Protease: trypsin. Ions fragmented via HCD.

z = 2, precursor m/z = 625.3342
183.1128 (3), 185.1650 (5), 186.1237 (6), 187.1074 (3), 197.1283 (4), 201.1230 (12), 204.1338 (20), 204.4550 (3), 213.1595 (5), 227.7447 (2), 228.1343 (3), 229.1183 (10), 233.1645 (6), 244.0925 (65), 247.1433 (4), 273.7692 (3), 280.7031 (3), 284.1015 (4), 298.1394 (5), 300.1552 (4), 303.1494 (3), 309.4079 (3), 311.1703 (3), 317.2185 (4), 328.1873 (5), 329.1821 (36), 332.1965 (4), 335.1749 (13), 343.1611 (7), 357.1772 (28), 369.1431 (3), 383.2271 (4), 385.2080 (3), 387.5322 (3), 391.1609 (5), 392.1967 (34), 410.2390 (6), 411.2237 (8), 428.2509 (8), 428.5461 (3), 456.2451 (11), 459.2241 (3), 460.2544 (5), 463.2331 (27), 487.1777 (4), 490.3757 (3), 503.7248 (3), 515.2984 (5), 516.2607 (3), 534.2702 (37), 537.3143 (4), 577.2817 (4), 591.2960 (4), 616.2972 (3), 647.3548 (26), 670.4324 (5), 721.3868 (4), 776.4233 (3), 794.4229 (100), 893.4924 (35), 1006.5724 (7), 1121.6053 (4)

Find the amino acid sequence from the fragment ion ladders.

Converting the precursor at m/z 625.3342 (2+) to neutral mass gives 1248.654 Da.

y ions, from the C-terminus, starting at water plus a proton (19.018):
y2 204.1338: +185.1160 = a gap that could be G + K
y3 335.1749: +131.0411 = M
y4 392.1967: +57.0218 = G
y5 463.2331: +71.0364 = A
y6 534.2702: +71.0371 = A
y7 647.3548: +113.0846 = L/I
y8 794.4229: +147.0681 = F
y9 893.4924: +99.0695 = V
y10 1006.5724: +113.0800 = L/I
y11 1121.6053: +115.0329 = D
MH+ exceeds the last y ion by 128.06, corresponding to a gap that could be Q, or A + G

b ladder (N-terminus first), start = proton (1.007):
b 244.0925: +243.0852 = a gap that could be D + Q, or E + N, or G + W
b 357.1772: +113.0847 = L/I
b 456.2451: +99.0679 = V

Partial sequence: {128.06}DLVFLAAGM{185.1160}. Leu and Ile weigh the same, so both are written L.

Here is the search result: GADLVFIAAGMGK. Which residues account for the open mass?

GA weighs 128.059, for the gap of 128.06.
GK weighs 185.116, for the gap of 185.1160.
The peptide's calculated mass is 1248.654 Da.

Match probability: 99%
Peaks accounted for: y8 794.4229, b3 244.0925, y6 534.2702, a4 329.1821, y9 893.4924, y4 392.1967, b4 357.1772, y5 463.2331, y7 647.3548, y2 204.1338, y3 335.1749, internal DL-CO 201.1230, b5 456.2451, internal DL 229.1183, a5 428.2509, y10 1006.5724, y2-H2O 186.1237, internal LV 213.1595, internal DLV 328.1873, internal LV-CO 185.1650, y11 1121.6053, internal ADL 300.1552, internal VF 247.1433, internal FIA 332.1965, y2-NH3 187.1074